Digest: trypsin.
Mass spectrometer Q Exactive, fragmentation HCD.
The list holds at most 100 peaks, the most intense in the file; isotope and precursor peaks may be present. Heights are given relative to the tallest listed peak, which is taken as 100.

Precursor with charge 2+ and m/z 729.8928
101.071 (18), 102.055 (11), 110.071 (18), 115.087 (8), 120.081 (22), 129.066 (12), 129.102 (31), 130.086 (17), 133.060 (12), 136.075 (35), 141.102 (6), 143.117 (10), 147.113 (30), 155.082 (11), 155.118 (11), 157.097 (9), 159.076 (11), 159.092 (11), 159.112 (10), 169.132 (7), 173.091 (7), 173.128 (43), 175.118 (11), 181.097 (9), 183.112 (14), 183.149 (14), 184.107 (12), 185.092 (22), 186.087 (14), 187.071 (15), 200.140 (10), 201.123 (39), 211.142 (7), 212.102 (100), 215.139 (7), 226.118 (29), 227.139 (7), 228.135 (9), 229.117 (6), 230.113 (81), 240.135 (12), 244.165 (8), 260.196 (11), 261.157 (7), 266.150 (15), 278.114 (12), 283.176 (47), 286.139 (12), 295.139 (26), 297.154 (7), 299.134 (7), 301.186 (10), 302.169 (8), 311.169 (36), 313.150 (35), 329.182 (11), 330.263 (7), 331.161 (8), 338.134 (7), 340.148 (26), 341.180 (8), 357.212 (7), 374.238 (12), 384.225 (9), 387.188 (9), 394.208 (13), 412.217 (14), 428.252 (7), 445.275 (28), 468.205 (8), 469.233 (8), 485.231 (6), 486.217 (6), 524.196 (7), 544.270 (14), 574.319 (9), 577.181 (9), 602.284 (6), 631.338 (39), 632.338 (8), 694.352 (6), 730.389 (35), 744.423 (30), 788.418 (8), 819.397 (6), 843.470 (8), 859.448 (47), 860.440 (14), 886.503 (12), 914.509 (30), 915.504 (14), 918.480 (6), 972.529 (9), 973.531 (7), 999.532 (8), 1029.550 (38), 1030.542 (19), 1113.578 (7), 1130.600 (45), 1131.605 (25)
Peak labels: y1+ at 147.11, y2+ at 260.20, y3+ at 374.24, y4+ at 445.28, y5+ at 574.32, y6+ at 631.34, y7+ at 744.42, y8+ at 859.45, y9+ at 972.53, y10+ at 1029.55, y11+ at 1130.60, b2+ at 129.07, b3+ at 230.11, b4+ at 329.18, y1-H2O+ at 129.10, y1-NH3+ at 130.09, y3-NH3+ at 357.21, y4-NH3+ at 428.25, y11-NH3+ at 1113.58, b3-H2O+ at 212.10, b4-H2O+ at 311.17, b5-H2O+ at 412.22, a2+ at 101.07, a4+ at 301.19, int. GID at 286.14, int. TVT at 302.17, int. TGID at 387.19, imm(E) at 102.06, y6+ isotope at 632.34, y9+ isotope at 973.53, y11+ isotope at 1131.61
Interpretation: GATVTGIDLGEANIK
Probability: 0.99
Also possible: -
Modifications: none
Elemental formula: C62H107N17O23
Precursor error: -1.0 ppm
Share of listed intensity explained: 44%
Residues the ladder does not order: G1-A2